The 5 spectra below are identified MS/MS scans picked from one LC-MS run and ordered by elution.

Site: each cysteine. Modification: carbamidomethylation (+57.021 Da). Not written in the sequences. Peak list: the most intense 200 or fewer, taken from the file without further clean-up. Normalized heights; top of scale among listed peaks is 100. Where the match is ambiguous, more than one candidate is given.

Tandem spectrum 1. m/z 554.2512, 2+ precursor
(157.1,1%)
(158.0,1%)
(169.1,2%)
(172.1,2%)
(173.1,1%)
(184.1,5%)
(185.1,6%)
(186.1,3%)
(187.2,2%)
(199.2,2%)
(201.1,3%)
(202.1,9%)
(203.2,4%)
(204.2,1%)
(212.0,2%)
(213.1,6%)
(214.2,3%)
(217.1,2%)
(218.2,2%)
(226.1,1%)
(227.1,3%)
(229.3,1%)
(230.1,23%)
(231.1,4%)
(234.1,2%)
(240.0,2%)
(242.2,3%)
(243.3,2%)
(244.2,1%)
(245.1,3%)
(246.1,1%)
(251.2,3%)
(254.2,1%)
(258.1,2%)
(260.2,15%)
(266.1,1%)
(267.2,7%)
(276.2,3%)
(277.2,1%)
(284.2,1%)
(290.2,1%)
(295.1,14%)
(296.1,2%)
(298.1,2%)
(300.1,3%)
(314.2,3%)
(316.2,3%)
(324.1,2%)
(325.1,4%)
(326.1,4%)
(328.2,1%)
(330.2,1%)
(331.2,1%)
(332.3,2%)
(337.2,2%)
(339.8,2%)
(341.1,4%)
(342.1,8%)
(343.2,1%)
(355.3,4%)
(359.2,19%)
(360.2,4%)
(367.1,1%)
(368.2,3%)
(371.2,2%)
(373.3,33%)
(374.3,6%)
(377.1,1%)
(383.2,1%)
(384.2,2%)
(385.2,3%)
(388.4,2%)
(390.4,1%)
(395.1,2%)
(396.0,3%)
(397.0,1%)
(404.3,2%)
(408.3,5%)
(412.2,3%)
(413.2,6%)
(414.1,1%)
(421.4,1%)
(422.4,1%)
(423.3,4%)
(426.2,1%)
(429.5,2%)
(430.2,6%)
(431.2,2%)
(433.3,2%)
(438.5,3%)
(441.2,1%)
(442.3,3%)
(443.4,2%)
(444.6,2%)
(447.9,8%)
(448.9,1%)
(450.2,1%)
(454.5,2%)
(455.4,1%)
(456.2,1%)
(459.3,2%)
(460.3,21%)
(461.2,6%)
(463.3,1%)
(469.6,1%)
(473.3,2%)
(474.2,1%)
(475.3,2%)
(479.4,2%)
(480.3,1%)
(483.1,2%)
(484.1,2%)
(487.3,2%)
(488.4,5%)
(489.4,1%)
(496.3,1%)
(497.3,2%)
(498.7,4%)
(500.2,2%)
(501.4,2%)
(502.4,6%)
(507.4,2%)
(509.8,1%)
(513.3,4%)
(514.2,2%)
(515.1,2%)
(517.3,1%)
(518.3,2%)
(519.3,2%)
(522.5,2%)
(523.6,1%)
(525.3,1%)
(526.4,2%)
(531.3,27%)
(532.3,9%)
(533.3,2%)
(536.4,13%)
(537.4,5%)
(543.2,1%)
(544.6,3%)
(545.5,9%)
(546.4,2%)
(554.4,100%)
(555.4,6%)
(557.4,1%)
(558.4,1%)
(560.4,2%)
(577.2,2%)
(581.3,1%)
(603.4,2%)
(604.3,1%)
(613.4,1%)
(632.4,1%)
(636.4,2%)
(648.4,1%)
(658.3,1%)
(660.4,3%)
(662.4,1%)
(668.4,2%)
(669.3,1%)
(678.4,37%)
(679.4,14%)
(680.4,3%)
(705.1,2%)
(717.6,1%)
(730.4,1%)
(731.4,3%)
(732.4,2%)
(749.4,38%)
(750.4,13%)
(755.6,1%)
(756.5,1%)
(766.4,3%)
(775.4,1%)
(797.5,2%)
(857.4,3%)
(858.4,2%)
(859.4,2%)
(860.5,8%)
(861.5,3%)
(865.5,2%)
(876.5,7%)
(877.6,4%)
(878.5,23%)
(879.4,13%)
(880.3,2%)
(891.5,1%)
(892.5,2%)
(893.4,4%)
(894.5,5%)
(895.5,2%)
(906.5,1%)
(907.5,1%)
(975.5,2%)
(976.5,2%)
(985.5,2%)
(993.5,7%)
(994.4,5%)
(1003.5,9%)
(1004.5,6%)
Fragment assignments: y7 at 749.4 | y6 at 678.4 | y3 at 373.3 | y5 at 531.3 | y8 at 878.5 | b2 at 230.1 | y4 at 460.3 | b3 at 359.2 | y6 13C at 679.4 | y7 13C at 750.4 | y8 13C at 879.4 | a2 at 202.1 | y5 13C at 532.3 | prec-H2O^2 at 545.5 | b3-NH3 at 342.1 | y8-H2O at 860.5 | y9 at 993.5 | b2-NH3 at 213.1 | y3 13C at 374.3 | b4-NH3 at 413.2 | b4 at 430.2 | y4 13C at 461.2 | y9 13C at 994.4 | y5-H2O at 513.3 | b3-H2O at 341.1 | b3 13C at 360.2 | y2 at 276.2 | y7-H2O at 731.4 | y4-H2O at 442.3 | y6-H2O at 660.4 | b4-H2O at 412.2 | y9-H2O at 975.5 | b4 13C at 431.2 | y7-H2O 13C at 732.4 | b4-NH3 13C at 414.1 | b6 at 648.4
Peptide: NDEAFASPEK, probability 99%
PTMs: none
Chemical formula: C47H70N12O19

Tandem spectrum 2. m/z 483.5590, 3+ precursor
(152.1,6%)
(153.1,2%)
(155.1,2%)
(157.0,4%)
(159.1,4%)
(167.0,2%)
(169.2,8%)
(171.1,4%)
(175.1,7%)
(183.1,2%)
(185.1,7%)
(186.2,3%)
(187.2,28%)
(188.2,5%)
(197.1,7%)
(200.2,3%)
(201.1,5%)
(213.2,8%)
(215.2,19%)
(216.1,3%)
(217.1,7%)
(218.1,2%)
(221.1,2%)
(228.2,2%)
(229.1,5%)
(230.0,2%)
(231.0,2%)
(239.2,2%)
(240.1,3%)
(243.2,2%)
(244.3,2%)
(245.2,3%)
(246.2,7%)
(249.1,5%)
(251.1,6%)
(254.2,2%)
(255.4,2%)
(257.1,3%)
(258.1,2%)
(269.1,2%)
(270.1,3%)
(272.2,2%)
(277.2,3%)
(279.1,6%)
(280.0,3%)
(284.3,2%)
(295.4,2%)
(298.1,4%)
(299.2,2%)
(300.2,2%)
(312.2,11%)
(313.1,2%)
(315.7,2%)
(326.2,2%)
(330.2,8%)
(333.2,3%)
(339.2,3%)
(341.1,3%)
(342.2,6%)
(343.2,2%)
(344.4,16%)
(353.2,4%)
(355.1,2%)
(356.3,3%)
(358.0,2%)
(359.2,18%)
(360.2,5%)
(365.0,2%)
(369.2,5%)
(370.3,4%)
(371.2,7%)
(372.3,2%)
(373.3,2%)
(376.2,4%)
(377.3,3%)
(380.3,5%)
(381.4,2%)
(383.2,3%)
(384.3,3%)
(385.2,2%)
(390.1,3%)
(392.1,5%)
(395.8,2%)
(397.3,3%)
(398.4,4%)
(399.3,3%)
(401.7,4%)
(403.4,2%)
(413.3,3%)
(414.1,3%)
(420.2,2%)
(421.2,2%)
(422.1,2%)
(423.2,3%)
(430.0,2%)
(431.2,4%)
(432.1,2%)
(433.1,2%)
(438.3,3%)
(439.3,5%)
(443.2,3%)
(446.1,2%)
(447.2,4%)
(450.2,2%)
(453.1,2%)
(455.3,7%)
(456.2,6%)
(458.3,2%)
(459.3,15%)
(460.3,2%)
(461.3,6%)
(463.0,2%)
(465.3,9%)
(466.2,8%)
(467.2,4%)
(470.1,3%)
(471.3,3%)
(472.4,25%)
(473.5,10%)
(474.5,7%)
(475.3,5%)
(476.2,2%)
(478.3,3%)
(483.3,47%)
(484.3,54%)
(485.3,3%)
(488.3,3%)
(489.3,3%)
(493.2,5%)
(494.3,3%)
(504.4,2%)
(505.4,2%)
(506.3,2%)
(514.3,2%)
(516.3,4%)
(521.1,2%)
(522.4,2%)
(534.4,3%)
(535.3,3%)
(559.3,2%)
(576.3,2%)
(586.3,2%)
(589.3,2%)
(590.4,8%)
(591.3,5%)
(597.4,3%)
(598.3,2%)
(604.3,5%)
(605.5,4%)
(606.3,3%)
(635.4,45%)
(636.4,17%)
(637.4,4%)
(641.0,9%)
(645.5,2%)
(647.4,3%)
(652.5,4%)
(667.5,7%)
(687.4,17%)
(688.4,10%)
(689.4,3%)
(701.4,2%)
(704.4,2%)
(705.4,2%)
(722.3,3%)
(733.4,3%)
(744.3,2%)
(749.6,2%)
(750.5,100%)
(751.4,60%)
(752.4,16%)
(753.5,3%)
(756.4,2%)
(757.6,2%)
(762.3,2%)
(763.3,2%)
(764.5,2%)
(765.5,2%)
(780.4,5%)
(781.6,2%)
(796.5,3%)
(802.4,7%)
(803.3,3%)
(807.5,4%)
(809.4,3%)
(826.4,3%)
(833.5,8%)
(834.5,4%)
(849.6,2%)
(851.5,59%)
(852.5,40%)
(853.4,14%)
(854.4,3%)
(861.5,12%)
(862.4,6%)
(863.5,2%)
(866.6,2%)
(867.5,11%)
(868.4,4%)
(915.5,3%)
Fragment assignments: y5 at 687.4 | y5^2 at 344.4 | y3 at 459.3 | y2 at 312.2 | y5 13C at 688.4 | y4 at 590.4 | y6 at 802.4 | b4 at 371.2 | b2 at 159.1 | b6 at 647.4 | y6 13C at 803.3 | y3 13C at 460.3 | b4 13C at 372.3 | b7 at 762.3
Peptide: TGPDYIDPMFHR, probability 90%
PTMs: none
Chemical formula: C65H93N17O19S

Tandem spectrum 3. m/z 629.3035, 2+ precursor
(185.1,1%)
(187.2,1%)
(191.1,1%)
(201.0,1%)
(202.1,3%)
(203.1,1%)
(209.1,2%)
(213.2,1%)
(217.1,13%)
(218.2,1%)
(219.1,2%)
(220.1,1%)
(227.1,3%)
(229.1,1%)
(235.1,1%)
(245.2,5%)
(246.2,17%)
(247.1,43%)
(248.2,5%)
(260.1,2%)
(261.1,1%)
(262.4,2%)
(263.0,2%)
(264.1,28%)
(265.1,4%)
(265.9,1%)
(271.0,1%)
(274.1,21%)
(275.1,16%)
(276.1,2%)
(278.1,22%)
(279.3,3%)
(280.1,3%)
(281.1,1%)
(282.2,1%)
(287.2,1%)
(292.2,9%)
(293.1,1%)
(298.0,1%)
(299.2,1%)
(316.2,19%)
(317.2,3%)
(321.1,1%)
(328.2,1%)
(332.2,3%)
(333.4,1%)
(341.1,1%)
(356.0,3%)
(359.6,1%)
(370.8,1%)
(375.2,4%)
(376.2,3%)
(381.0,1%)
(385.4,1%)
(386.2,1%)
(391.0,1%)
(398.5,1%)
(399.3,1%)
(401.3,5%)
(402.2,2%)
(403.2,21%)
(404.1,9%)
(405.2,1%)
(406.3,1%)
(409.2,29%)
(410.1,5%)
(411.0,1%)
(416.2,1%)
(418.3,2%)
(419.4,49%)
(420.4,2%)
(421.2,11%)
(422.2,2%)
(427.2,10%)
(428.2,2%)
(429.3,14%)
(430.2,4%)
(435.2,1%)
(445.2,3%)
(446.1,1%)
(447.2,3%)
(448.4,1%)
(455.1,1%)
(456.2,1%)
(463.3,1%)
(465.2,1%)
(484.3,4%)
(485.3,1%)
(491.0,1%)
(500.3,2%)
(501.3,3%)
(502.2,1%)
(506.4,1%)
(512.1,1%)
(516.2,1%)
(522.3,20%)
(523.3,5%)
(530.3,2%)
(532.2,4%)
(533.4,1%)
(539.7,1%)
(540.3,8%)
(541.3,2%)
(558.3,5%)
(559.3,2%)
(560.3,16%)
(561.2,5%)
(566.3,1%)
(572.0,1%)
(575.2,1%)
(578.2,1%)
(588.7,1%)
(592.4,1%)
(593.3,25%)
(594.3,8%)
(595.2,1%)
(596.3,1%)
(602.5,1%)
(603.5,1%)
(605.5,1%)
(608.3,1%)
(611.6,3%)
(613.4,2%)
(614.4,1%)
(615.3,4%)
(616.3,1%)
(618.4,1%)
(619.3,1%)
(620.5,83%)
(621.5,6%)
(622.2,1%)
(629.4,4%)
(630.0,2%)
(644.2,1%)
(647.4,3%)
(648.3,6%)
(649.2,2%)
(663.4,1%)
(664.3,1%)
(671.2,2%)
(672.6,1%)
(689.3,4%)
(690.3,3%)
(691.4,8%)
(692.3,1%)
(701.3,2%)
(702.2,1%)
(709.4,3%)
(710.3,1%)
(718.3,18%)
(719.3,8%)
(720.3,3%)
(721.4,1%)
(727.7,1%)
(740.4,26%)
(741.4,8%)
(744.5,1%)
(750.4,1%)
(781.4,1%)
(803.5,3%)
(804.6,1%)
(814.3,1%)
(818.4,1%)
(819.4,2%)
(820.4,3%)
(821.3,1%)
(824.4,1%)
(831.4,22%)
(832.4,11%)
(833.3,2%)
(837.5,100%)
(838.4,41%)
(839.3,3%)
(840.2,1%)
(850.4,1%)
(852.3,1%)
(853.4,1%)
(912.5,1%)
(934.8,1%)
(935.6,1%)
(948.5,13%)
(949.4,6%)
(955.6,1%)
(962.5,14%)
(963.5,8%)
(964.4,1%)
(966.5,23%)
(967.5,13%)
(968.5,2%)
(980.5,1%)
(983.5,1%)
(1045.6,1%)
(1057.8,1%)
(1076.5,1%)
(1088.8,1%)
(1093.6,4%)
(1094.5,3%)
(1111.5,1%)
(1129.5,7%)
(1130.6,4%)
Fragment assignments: y7 at 837.5 | prec-H2O^2 at 620.5 | y7^2 at 419.4 | y7 13C at 838.4 | y3 at 409.2 | a2 at 264.1 | y6 at 740.4 | y5 at 593.3 | y8 at 966.5 | b7-H2O at 831.4 | y2 at 278.1 | b3-H2O at 403.2 | b2-H2O at 274.1 | y4 at 522.3 | b6-H2O at 718.3 | b8-H2O at 962.5 | y8-H2O at 948.5 | y8 13C at 967.5 | b3 at 421.2 | b2 at 292.2 | y5 13C at 594.3 | y6 13C at 741.4 | y9 at 1129.5 | b5-NH3 at 648.3 | y3 13C at 410.1 | y4 13C at 523.3 | b9-H2O at 1093.6 | y9 13C at 1130.6 | y7-NH3 at 820.4 | b5-H2O at 647.4 | b4-NH3 at 501.3 | b3 13C at 422.2 | b5-NH3 13C at 649.2 | b4-NH3 13C at 502.2 | y7-NH3 13C at 821.3
Peptide: QYEPFALMMK, probability 99%
PTMs: none
Chemical formula: C58H88N12O15S2

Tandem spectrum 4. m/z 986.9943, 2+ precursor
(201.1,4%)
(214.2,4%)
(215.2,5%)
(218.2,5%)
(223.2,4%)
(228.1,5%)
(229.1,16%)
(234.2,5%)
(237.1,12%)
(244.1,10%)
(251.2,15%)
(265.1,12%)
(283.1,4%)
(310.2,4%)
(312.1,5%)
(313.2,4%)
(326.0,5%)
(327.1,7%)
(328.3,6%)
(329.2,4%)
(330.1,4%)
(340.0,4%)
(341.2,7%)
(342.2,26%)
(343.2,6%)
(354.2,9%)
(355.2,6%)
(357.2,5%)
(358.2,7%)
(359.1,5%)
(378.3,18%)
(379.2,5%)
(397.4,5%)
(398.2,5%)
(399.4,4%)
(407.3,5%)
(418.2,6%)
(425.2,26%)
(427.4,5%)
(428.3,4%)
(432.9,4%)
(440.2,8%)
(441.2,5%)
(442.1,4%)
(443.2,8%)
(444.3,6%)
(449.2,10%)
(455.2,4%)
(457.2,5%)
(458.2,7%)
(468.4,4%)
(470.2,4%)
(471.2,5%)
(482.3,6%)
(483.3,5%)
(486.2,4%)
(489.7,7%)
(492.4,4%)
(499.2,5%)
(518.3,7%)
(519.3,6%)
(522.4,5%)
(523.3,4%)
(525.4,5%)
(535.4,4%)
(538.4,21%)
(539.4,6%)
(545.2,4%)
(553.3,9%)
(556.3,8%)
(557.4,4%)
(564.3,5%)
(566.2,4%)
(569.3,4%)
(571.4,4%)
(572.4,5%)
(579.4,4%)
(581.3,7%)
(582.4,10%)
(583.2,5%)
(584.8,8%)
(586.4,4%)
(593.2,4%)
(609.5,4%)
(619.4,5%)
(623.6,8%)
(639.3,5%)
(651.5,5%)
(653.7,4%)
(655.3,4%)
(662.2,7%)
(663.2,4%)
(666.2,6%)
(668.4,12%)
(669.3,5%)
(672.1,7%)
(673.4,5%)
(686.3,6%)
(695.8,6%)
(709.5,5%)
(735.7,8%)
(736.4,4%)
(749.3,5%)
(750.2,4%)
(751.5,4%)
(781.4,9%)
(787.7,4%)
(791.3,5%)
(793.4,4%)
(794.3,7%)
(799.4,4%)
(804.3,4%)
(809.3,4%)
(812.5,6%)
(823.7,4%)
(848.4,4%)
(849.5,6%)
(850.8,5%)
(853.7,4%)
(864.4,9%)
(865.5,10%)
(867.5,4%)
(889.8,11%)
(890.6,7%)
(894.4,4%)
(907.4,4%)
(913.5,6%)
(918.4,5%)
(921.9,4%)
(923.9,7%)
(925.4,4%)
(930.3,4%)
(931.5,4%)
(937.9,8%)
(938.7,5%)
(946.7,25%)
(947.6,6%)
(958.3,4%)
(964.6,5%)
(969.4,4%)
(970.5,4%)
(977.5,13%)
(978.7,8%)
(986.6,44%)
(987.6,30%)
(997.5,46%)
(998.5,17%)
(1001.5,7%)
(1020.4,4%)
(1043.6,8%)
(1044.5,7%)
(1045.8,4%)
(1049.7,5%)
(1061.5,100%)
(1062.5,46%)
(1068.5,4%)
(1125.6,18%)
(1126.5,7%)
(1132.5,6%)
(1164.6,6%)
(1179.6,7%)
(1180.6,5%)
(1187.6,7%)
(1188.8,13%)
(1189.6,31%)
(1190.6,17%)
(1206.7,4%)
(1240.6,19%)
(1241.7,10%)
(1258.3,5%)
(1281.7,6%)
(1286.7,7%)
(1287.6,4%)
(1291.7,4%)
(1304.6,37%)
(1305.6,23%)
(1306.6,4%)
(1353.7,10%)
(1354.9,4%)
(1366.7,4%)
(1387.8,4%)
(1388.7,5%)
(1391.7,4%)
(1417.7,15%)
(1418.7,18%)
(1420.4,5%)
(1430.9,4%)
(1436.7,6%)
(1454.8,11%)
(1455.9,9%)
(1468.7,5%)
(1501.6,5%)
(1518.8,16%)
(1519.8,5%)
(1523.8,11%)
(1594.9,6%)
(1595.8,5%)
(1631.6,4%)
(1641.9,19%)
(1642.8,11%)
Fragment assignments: y10 at 1061.5 | y10 13C at 1062.5 | y13 at 1304.6 | y12 at 1189.6 | b3 at 342.2 | y13 13C at 1305.6 | b5-H2O at 538.4 | y12 13C at 1190.6 | b2 at 229.1 | y15 at 1518.8 | y14 at 1417.7 | b5 at 556.3 | y3-H2O at 440.2 | y3 at 458.2 | b17-H2O at 1594.9 | b14 at 1281.7 | b5-H2O 13C at 539.4 | y11 at 1132.5 | b6-H2O at 651.5 | y15 13C at 1519.8 | b17-H2O 13C at 1595.8 | y6 at 749.3 | y4 at 545.2 | y8 at 907.4 | b5 13C at 557.4 | b4 at 455.2 | b13-H2O at 1206.7
Peptide: IDLLTIDGAPGGTGM[Oxidation]SPWR, probability 99%
PTMs: oxidation on M15
Chemical formula: C86H137N23O28S

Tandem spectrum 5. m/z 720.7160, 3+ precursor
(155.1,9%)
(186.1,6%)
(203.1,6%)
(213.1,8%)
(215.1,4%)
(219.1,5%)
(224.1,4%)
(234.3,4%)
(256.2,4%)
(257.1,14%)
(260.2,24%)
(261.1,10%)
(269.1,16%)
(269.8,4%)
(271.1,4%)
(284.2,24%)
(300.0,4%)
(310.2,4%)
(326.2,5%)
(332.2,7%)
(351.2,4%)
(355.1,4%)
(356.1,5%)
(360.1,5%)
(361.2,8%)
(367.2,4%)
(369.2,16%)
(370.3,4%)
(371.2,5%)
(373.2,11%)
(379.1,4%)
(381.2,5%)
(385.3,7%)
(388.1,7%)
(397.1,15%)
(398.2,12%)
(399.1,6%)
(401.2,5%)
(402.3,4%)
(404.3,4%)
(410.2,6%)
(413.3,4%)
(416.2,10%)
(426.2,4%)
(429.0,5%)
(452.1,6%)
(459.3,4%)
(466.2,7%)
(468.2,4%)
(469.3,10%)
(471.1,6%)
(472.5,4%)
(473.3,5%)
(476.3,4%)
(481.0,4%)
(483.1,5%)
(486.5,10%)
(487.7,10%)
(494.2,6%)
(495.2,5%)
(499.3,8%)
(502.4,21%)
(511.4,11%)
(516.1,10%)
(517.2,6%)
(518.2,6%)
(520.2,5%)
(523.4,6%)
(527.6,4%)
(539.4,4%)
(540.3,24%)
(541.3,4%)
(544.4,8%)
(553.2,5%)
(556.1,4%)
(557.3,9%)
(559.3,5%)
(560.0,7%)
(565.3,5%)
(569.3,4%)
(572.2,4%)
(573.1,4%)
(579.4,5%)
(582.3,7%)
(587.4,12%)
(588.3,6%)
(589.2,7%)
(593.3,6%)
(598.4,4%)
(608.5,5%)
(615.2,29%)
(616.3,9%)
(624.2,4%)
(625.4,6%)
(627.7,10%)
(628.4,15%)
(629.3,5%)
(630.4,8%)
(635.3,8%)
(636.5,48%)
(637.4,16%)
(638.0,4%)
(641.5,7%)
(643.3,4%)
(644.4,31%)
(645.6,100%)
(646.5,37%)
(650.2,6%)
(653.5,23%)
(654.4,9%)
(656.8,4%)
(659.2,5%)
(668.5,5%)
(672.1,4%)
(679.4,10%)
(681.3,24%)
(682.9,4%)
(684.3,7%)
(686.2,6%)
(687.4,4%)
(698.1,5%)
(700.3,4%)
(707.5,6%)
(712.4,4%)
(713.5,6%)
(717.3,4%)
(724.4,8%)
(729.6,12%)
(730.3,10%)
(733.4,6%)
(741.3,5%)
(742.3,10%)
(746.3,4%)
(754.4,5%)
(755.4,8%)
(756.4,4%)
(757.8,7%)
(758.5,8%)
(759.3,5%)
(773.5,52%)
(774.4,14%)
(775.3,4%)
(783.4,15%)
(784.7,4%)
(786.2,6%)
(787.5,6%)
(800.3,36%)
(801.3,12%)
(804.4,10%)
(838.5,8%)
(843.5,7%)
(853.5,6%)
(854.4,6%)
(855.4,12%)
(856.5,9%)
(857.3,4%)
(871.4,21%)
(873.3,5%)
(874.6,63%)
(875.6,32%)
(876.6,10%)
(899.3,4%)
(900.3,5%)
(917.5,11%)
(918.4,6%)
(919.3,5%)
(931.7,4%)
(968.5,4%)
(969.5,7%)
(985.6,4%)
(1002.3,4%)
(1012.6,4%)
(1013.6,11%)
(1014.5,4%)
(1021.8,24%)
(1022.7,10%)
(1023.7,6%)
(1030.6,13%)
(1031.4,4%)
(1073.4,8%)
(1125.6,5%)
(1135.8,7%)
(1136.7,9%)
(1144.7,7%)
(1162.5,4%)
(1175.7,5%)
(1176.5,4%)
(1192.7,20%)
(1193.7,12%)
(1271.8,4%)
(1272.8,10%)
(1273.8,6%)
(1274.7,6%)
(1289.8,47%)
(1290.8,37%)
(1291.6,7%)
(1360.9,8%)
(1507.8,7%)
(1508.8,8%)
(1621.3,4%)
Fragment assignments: y12^2 at 645.6 | y8 at 874.6 | y7 at 773.5 | y12-H2O^2 at 636.5 | y12 at 1289.8 | y12 13C at 1290.8 | b8 at 800.3 | y8 13C at 875.6 | y6 at 644.4 | b6 at 540.3 | y13^2 at 681.3 | y2 at 260.2 | b7 at 653.5 | b9 at 871.4 | y11 at 1192.7 | b8-NH3 at 783.4 | y7 13C at 774.4 | b3 at 257.1 | b8 13C at 801.3 | y11 13C at 1193.7 | y3 at 373.2 | y9^2 at 511.4 | y4 at 486.5 | b5 at 469.3 | b7 13C at 654.4 | y14 at 1507.8 | b10 at 968.5 | b6 13C at 541.3
Peptide: AANPDAIFAPGNFTESALIIK, probability 99%
PTMs: none
Chemical formula: C99H154N24O30

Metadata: Pooled cell aggregates bead-beaten, 30 kDa filter washed, FASP with DTT/iodoacetamide and trypsin; nanoLC C18 30 min gradient, Orbitrap Fusion Lumos positive ESI data-dependent acquisition, label-free. Experimental condition: organism: enrichment culture (Acetobacterium wieringae and Comamonas sp.); material: cells; medium: H2/bicarbonate minimal medium; treatment: isoprene; time: 10 days. Proteolytic enzyme: trypsin. These are HCD spectra acquired on Orbitrap Fusion Lumos. Low-resolution MS/MS; allow 0.5 m/z on fragment masses.